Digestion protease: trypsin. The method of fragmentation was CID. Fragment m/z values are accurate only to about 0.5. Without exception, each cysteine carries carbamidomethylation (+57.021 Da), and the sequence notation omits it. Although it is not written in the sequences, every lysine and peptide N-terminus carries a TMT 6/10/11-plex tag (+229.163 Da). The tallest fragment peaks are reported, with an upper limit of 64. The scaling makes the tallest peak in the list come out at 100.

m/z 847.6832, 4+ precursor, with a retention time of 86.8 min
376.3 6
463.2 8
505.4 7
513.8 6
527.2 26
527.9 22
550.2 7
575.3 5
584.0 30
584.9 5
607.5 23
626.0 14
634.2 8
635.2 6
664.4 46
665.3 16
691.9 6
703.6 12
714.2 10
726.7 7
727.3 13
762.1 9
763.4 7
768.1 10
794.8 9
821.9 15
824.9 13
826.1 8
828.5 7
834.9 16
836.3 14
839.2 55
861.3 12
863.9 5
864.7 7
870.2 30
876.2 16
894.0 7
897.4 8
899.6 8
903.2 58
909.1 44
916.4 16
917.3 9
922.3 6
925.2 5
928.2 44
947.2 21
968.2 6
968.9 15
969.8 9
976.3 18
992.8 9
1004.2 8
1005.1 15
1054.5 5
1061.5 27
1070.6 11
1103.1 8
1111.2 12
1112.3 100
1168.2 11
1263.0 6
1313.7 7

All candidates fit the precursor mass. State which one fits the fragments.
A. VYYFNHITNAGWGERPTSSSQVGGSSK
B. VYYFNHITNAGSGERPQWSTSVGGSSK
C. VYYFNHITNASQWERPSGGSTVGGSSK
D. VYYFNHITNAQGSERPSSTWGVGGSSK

VYYFNHITNASQWERPSGGSTVGGSSK, choice C. Matched fragment ions of the b and y series: 23 for A, 24 for B, 30 for C and 26 for D.

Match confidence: high
Annotation: 376.3 y1, 463.2 y2, 527.2 b6++, 550.2 y3, 584.0 b7++, 607.5 y4, 664.4 y5, 665.3 y5 13C, 703.6 y13++, 763.4 y6, 768.1 y14++, 824.9 y22+++, 861.3 y15++, 909.1 b22+++, 916.4 b5, 917.3 b5 13C, 925.2 y16++, 968.9 y17++, 1004.2 y18++, 1005.1 b26+++, 1168.2 y21++